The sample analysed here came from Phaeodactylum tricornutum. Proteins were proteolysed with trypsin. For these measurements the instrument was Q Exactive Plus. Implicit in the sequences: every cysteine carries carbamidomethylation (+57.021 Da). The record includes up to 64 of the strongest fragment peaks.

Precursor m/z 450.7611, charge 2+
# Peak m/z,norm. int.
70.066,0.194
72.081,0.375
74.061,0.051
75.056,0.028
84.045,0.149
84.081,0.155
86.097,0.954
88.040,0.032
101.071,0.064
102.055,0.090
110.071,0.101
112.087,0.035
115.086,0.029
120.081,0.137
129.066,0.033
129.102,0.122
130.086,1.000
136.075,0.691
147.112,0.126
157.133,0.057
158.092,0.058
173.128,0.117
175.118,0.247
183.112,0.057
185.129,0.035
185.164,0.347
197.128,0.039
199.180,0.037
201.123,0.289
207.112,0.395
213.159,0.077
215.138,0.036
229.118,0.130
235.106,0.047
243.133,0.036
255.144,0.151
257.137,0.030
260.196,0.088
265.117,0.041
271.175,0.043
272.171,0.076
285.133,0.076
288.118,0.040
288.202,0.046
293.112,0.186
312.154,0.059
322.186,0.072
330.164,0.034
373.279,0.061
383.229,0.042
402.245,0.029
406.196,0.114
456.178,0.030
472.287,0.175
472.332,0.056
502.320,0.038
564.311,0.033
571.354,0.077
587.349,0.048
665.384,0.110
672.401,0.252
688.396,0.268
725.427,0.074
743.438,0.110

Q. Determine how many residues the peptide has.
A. It contains 8 residues.

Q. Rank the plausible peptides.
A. ESLVSLPR - 95%

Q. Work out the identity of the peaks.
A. imm(P) 70.066 | imm(V) 72.081 | imm(E-H2O) 84.045 | imm(L/I) 86.097 | a1 102.055 | imm(R-NH3) 112.087 | y1-NH3 158.092 | y1 175.118 | y2-NH3 255.144 | y2 272.171 | b3-H2O 312.154 | b3 330.164 | y4 472.287 | y5 571.354

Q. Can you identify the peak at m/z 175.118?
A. The ion y1 gives the peak at m/z 175.118; it corresponds to the last residue (R), charge 1+.

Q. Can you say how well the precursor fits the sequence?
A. The calculated m/z equals 450.7611; accordingly, the error equals 0.0 ppm.

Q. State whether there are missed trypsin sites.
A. There are none.